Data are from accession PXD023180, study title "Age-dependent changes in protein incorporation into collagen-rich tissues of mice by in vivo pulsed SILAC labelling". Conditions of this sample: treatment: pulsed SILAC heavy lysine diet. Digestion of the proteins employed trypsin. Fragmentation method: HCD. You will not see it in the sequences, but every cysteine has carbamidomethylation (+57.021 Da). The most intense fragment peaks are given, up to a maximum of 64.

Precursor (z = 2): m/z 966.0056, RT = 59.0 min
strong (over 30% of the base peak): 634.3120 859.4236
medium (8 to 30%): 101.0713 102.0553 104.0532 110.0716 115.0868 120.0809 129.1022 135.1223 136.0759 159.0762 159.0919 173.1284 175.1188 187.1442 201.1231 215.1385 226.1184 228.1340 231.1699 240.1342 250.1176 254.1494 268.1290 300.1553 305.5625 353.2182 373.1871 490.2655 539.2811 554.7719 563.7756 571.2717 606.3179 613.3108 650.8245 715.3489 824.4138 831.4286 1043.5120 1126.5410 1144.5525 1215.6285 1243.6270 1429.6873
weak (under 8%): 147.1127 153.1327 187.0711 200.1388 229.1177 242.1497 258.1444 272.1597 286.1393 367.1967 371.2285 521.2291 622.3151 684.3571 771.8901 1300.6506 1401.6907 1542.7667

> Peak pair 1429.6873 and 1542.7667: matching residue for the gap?
The observed gap, 113.0794, agrees with the residue mass of leucine or isoleucine (L/I), 113.0841.

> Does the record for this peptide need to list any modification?
No reportable modification.

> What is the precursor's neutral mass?
A neutral mass of 1929.997 Da follows from (m/z − 1.00728) × 2.

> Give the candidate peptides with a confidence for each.
RFCGLPQPSTVGELGTVL [0.99]

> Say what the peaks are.
101.0713 immonium Q, 102.0553 immonium E, 120.0809 immonium F, 159.0762 internal GT, 173.1284 internal TV-CO, 187.0711 internal GE, 201.1231 internal TV, 226.1184 internal PQ, 231.1699 y2, 240.1342 internal TVG-H2O, 254.1494 internal LGT-H2O, 258.1444 internal TVG, 268.1290 internal PST-H2O, 272.1597 internal LGT, 286.1393 internal PST, 300.1553 internal GEL, 371.2285 y4-H2O, 521.2291 b4, 563.7756 b10-H2O^2, 571.2717 internal PSTVGE, 606.3179 a5, 613.3108 b11-H2O^2, 622.3151 b11^2, 634.3120 b5, 650.8245 b12^2, 715.3489 b13^2, 771.8901 b14^2, 831.4286 a7, 859.4236 b7, 1043.5120 b9, 1126.5410 b10-H2O, 1144.5525 b10, 1215.6285 a11, 1243.6270 b11, 1300.6506 b12, 1401.6907 a13, 1429.6873 b13, 1542.7667 b14